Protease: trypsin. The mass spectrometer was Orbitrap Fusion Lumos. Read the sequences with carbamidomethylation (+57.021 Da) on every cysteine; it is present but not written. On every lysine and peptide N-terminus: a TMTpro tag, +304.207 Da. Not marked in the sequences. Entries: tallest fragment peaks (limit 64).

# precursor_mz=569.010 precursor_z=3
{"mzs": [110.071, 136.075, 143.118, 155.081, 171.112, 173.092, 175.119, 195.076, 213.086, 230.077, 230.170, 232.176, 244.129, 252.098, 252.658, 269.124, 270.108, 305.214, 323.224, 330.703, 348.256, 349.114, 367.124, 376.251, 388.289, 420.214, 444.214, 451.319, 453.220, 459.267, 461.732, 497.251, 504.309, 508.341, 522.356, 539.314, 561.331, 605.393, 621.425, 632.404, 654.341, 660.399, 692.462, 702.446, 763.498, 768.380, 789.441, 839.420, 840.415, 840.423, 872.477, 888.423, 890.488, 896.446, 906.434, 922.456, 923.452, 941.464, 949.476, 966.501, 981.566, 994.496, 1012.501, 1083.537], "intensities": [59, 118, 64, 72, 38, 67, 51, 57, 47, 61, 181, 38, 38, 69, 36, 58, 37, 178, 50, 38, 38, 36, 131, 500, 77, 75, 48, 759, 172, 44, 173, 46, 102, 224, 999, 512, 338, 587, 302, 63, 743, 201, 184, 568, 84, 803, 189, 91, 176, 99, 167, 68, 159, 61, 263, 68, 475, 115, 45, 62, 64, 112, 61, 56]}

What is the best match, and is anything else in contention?
AQGVETLPPGK - almost certain

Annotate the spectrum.
whole tag (305.214), a1 (348.256), b1 (376.251), y1 (451.319), b2 (504.309), y2 (508.341), b3 (561.331), y3 (605.393), a4 (632.404), b4 (660.399), y4 (702.446), b5 (789.441), b6-H2O (872.477), b6 (890.488)